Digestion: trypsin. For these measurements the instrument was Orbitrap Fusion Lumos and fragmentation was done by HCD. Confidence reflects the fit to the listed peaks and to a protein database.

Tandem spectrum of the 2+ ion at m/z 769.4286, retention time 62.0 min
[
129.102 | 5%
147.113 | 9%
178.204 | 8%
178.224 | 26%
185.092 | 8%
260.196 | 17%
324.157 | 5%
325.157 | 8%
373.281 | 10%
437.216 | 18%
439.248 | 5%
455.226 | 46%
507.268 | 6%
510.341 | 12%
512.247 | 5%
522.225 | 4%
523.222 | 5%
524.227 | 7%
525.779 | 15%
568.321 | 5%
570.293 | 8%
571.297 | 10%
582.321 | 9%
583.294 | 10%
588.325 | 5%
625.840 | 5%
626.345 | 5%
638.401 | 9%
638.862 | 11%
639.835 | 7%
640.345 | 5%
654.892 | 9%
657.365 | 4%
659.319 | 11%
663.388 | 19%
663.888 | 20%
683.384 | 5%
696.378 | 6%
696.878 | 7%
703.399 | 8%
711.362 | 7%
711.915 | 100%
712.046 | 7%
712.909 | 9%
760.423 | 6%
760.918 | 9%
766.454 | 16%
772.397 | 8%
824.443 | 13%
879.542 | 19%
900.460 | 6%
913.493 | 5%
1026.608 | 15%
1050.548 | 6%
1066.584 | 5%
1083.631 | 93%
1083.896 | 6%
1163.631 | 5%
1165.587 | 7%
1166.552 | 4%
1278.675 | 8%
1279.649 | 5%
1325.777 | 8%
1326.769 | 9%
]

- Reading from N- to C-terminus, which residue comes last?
  That is lysine (K).

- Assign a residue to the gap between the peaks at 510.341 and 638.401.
  Between the peaks lies a gap of 128.060, matching glutamine (Q), for which the residue mass is 128.059.

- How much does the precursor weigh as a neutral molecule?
  The m/z less the proton mass (1.00728), all multiplied by 2, is 1536.843 Da.

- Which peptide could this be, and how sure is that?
  DPK(+114.04)GFLQQHILK (prob. 99%)

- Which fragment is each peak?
  147.113 y1+, 260.196 y2+, 373.281 y3+, 510.341 y4+, 638.401 y5+, 766.454 y6+, 879.542 y7+, 1026.608 y8+, 1083.631 y9+, 1325.777 y10+, 663.388 y10++, 711.915 y11++, 455.226 b3+, 512.247 b4+, 659.319 b5+, 772.397 b6+, 900.460 b7+, 1165.587 b9+, 583.294 b9++, 1278.675 b10+, 639.835 b10++, 696.378 b11++, 129.102 y1-H2O+, 703.399 y11-NH3++, 437.216 b3-H2O+, 185.092 a2+, 760.423 precursor-H2O++, 760.918 precursor-NH3++, 507.268 internal LQQH, 663.888 y10++ M+1, 696.878 b11++ M+1, 1326.769 y10+ M+1

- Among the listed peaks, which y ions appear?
  y1, y2, y3, y4, y5, y6, y7, y8, y9, y10 and y11.

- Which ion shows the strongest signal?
  Ion: y11++. m/z: 711.915. Corresponds to the last 11 residues (PKGFLQQHILK), charge 2+.